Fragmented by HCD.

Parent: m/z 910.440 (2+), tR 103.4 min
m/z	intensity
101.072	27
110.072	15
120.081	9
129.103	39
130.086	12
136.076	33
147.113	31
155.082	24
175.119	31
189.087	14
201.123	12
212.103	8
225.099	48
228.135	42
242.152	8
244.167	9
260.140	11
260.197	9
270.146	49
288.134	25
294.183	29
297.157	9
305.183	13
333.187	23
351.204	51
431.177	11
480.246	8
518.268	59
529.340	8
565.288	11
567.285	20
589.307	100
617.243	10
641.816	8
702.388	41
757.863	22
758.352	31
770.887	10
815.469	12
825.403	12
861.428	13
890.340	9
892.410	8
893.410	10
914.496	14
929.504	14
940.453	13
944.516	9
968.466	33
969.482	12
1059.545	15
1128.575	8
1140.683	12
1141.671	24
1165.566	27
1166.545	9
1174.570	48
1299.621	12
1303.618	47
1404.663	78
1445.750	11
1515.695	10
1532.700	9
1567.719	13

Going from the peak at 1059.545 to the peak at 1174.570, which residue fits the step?
The observed gap, 115.025, agrees with the residue mass of aspartate (D), 115.027.

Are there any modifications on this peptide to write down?
Yes, record deamidation on Q9.

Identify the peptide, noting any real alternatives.
#1 TSVQTEDDQ(deam)LIAGQSAR | 99%

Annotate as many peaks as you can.
175.119 -> y1 | 333.187 -> y3 | 518.268 -> y5 | 589.307 -> y6 | 702.388 -> y7 | 815.469 -> y8 | 944.516 -> y9 | 1059.545 -> y10 | 1174.570 -> y11 | 1303.618 -> y12 | 1404.663 -> y13 | 1532.700 -> y14 | 189.087 -> b2 | 1515.695 -> y14-NH3 | 757.863 -> y14-H2O^2 | 758.352 -> y14-NH3^2 | 270.146 -> b3-H2O | 228.135 -> int. VQ | 242.152 -> int. IAG | 101.072 -> Q immonium

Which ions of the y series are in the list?
y1, y3, y5, y6, y7, y8, y9, y10, y11, y12, y13 and y14.